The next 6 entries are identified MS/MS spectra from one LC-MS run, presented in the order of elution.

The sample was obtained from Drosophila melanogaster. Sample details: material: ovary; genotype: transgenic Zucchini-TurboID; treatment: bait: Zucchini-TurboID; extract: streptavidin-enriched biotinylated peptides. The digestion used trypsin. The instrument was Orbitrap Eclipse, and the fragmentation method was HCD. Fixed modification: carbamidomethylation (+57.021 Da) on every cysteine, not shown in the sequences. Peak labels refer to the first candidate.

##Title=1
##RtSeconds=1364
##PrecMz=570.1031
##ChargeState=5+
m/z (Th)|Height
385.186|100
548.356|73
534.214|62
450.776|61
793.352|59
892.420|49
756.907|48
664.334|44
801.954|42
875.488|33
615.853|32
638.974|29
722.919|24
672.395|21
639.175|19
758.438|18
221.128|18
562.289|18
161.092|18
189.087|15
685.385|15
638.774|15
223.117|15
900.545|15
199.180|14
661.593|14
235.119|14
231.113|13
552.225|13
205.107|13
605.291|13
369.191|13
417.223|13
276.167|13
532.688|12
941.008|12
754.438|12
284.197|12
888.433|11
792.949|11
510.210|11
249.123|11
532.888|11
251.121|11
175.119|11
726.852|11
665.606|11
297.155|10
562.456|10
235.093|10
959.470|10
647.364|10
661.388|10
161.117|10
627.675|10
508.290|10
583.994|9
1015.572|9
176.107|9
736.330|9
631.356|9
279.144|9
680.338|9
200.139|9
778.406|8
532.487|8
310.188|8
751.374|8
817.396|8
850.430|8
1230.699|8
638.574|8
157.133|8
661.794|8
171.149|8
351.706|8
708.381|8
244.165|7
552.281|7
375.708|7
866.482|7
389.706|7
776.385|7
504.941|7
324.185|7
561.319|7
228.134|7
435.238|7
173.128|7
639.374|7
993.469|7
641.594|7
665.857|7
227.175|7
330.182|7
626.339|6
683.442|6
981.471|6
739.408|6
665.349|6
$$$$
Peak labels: 435.24 -> y3 +CKK | 631.36 -> y5 +PV | 900.55 -> y7 +IR | 450.78 -> y7^2 | 1015.57 -> y8 +D | 508.29 -> y8^2 | 1230.70 -> y10 +SK | 615.85 -> y10^2 | 672.40 -> y11^2 +L | 722.92 -> y12^2 +T | 758.44 -> y13^2 +A | 801.95 -> y14^2 +S | 875.49 -> y15^2 +F | 583.99 -> y15^3 | 941.01 -> y16^2 +M | 627.68 -> y16^3 | 532.49 -> y23^5 | 189.09 -> b2 +ST | 792.95 -> y14-H2O^2 | 866.48 -> y15-H2O^2 | 161.09 -> a2 | 647.36 -> int(PHGKQV) | 532.69 -> y23^5 isotope | 532.89 -> y23^5 2nd isotope
Match: STPHGKQVMMFSATLSKDIRPVCKK, confident
Theoretical neutral mass: 2845.4765 Da | Observed mass: 2845.479 Da | Order not shown by the fragments: S1-T2, P3-M9, S16-K17, I19-R20, P21-V22, C23-K25

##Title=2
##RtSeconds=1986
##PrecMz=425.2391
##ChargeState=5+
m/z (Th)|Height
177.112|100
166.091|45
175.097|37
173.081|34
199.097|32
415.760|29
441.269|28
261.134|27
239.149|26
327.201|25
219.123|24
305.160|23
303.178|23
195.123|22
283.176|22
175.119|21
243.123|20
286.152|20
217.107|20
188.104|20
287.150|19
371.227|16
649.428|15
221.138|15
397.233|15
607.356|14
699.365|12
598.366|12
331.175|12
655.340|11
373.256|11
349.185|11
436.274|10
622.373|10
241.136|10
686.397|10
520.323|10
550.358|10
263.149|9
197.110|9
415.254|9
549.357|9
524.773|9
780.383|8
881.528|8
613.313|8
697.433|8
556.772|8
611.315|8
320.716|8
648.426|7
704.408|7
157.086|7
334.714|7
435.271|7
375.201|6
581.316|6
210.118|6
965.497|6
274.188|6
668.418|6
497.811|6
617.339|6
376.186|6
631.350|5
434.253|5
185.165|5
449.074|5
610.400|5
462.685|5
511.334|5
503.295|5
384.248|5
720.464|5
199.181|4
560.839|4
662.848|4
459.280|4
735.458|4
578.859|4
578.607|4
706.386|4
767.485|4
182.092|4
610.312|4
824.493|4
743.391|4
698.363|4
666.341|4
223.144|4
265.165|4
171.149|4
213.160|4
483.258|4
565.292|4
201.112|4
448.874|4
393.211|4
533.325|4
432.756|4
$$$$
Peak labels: 434.25 -> y3 +MRK | 565.29 -> y4 +M | 666.34 -> y5 +T | 780.38 -> y6 +N | 965.50 -> y8 +GK | 483.26 -> y8^2 | 556.77 -> y9^2 +M[Oxidation] | 613.31 -> y10^2 +L | 662.85 -> y11^2 +V | 524.77 -> y9-CH4SO^2 | 581.32 -> y10-CH4SO^2
Match: TSLRGLAVVLM[Oxidation]GKNTMMRK, fairly confident
Theoretical neutral mass: 2121.1585 Da | Observed mass: 2121.159 Da | Order not shown by the fragments: T1-V8, G12-K13, M17-K19

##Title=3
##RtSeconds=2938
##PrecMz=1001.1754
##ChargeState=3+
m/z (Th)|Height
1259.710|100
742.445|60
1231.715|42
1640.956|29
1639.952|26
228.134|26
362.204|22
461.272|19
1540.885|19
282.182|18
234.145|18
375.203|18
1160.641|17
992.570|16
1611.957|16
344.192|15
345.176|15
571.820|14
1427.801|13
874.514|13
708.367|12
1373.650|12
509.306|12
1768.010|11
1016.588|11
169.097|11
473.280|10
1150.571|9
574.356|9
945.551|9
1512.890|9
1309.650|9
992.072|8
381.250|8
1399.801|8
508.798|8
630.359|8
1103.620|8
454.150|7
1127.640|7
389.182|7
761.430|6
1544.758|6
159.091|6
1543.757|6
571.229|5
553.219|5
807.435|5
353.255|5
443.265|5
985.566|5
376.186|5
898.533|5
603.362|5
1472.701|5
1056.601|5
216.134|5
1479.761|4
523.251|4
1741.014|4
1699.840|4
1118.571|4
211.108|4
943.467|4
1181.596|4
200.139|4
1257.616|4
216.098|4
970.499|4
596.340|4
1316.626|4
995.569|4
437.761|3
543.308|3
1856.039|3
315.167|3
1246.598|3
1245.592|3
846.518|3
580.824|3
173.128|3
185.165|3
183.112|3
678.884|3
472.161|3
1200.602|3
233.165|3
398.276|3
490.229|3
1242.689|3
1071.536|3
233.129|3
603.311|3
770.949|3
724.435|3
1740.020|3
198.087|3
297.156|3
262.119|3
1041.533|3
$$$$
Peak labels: 523.25 -> y4 | 708.37 -> y6 +GK | 807.44 -> y7 +V | 970.50 -> y8 +Y | 1041.53 -> y9 +A | 1245.59 -> y11 +GM[Oxidation] | 1316.63 -> y12 +A | 1373.65 -> y13 +G | 1543.76 -> y15 +AV | 1699.84 -> y17 +GV | 1071.54 -> y22^2 | 1150.57 -> y24^2 +GT | 1257.62 -> y26^2 +DV | 228.13 -> b2 +LN | 375.20 -> b3 +F | 603.31 -> b5 +ID | 1181.60 -> y11-CH4SO | 1309.65 -> y13-CH4SO | 1479.76 -> y15-CH4SO | 1118.57 -> y24-CH4SO^2 | 211.11 -> b2-NH3 | 200.14 -> a2 | 1246.60 -> y11 isotope | 1544.76 -> y15 isotope
Match: LNFIDVGTGSLGQGVAVGAGM[Oxidation]AYVGKNFDK, fairly confident
Theoretical neutral mass: 3000.5015 Da | Observed mass: 3000.504 Da | Order not shown by the fragments: L1-N2, G7-T8, G9-Q13, G14-V15, A16-V17, G20-M21, G25-K26, N27-K30
Further peaks fit a co-eluting peptide: RYALVSAIAASGVPALVQSK [z=2] - 234.15 -> y2 | 362.20 -> y3 | 461.27 -> y4 | 574.36 -> y5 | 603.36 -> b5 | 742.45 -> y7 | 761.43 -> b7 | 874.51 -> b8 | 898.53 -> y9 | 945.55 -> b9 | 985.57 -> y10 | 1016.59 -> b10 | 1056.60 -> y11 | 1103.62 -> b11 | 1127.64 -> y12 | 1160.64 -> b12 | 1259.71 -> b13 | 1427.80 -> b15 | 1540.89 -> b16 | 1639.95 -> b17 | 1768.01 -> b18

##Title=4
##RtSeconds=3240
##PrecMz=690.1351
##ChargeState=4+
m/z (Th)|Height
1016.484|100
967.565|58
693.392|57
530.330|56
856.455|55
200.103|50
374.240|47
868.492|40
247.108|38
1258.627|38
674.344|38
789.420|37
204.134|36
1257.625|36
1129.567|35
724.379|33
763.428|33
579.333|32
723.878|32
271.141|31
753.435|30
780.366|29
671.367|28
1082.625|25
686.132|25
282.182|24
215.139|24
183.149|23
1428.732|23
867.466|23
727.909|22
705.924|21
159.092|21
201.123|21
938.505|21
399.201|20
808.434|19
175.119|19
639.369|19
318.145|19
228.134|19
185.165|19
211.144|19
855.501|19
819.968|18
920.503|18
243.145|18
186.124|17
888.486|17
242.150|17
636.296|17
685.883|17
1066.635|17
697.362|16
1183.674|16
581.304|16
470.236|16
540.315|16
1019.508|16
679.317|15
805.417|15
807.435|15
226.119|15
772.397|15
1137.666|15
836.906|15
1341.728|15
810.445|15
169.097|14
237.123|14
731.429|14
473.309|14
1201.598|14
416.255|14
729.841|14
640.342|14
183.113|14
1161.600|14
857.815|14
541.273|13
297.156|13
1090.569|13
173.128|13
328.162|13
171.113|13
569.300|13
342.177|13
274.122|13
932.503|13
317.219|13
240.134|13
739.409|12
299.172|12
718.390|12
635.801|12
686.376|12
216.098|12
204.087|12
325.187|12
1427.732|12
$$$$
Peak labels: 240.13 -> y6^3 | 789.42 -> y7 +A | 888.49 -> y8 +V | 1090.57 -> y10 +AM | 1161.60 -> y11 +A | 581.30 -> y11^2 | 674.34 -> y12^2 +W | 723.88 -> y13^2 +V | 855.50 -> b8 | 1082.63 -> b10 +LN | 1183.67 -> b11 +T | 705.92 -> b13^2 +KV | 772.40 -> y7-NH3 | 1428.73 -> y13-H2O | 685.88 -> precursor-NH3^4 | 159.09 -> imm(W) | 686.13 -> precursor-NH3^4 isotope | 724.38 -> y13^2 isotope
Match: TSGNLRLLLNTKVWAAMVAERASQK, fairly confident
Theoretical neutral mass: 2756.5120 Da | Observed mass: 2756.511 Da | Order not shown by the fragments: T1-L8, L9-N10, A16-M17, E20-K25
Further peaks fit a co-eluting peptide: YTAPLAIGM[Oxidation]AVTLGHLGTIR [z=3] - 175.12 -> y1 | 753.44 -> y7 | 967.57 -> y9 | 1066.64 -> y10 | 1137.67 -> y11 | 1341.73 -> y13

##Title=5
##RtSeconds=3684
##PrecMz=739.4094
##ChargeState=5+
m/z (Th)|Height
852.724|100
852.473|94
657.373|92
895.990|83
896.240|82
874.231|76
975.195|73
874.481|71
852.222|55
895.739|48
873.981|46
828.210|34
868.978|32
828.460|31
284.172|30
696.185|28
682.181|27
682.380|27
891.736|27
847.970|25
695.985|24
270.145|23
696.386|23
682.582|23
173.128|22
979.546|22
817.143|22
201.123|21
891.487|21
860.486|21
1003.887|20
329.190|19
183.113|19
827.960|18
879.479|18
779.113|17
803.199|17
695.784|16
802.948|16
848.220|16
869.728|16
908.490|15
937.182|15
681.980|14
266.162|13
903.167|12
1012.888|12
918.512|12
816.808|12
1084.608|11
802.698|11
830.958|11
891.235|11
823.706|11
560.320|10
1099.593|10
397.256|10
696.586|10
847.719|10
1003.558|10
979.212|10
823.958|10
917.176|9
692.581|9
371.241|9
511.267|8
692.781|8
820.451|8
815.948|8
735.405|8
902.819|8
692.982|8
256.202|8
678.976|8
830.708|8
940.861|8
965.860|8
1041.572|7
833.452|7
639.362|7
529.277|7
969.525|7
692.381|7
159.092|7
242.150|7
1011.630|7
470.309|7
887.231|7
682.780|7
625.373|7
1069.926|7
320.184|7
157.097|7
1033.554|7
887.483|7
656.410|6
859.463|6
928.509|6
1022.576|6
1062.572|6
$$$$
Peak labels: 284.17 -> y2 +HK | 397.26 -> y3 +L | 560.32 -> y4 +Y | 657.37 -> y5 +P | 329.19 -> y5^2 | 1084.61 -> y9 | 779.11 -> y20^3 | 816.81 -> y21^3 +I | 860.49 -> y22^3 +M | 903.17 -> y23^3 +Q | 940.86 -> y24^3 +L | 979.21 -> y25^3 +D | 1069.93 -> y28^3 +GSK | 681.98 -> y30^5 +PT | 201.12 -> b2 +IS | 937.18 -> b26^3 | 975.20 -> b27^3 +N | 1012.89 -> b28^3 +L | 1099.59 -> b30^3 +PY | 266.16 -> y2-H2O | 183.11 -> b2-H2O | 270.15 -> b3-H2O | 173.13 -> a2 | 470.31 -> int(ISLR) | 511.27 -> int(PYLH) | 682.18 -> y30^5 isotope | 682.38 -> y30^5 2nd isotope | 682.58 -> y30^5 3rd isotope | 817.14 -> y21^3 isotope | 979.55 -> y25^3 isotope
Match: ISSPTGSKDLQMINISLRVLSRPDSLNLPYLHK, fairly confident
Theoretical neutral mass: 3692.0084 Da | Observed mass: 3692.011 Da | Order not shown by the fragments: I1-S2, P4-T5, G6-K8, N14-D24, S25-L26, H32-K33

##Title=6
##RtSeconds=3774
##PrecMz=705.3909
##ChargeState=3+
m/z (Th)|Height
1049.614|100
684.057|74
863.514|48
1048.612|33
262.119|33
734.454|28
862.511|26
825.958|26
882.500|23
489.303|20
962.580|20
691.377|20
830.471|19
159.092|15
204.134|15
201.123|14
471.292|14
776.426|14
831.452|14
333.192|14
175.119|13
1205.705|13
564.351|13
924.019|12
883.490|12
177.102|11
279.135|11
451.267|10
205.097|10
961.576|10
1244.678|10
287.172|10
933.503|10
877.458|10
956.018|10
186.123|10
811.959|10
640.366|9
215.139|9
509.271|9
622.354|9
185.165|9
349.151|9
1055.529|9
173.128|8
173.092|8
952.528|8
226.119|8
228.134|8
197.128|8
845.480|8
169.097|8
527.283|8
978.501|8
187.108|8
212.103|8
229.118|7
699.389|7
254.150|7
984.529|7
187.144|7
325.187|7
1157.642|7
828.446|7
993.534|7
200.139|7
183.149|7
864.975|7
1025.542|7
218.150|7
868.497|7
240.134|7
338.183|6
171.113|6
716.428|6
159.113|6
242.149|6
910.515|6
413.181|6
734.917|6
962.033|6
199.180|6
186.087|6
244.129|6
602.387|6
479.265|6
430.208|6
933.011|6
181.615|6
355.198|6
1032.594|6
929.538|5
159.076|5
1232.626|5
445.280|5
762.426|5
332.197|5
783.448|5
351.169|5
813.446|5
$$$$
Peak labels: 204.13 -> y2 +GK | 351.17 -> y3 +M[Oxidation] | 1055.53 -> b9 | 691.38 -> b12^2 +RGL | 776.43 -> b14^2 +AV | 825.96 -> b15^2 +V | 882.50 -> b16^2 +L | 956.02 -> b17^2 +M[Oxidation] | 984.53 -> b18^2 +G | 186.12 -> y2-H2O | 187.11 -> y2-NH3 | 287.17 -> y3-CH4SO | 863.51 -> y16-H2O^2 | 684.06 -> precursor-CH4SO^3 | 699.39 -> precursor-H2O^3
Match: [Gln->pyro-Glu]-QMQNIRTSLRGLAVVLM[Oxidation]GK, fairly confident
Theoretical neutral mass: 2113.1500 Da | Observed mass: 2113.151 Da | Order not shown by the fragments: Q1-L9, R10-L12, A13-V14
Further peaks fit a co-eluting peptide: GFGVSVQGIIIYR [z=2] - 175.12 -> y1 | 205.10 -> b2 | 262.12 -> b3 | 338.18 -> y2 | 451.27 -> y3 | 564.35 -> y4 | 734.45 -> y6 | 862.51 -> y7 | 961.58 -> y8 | 1048.61 -> y9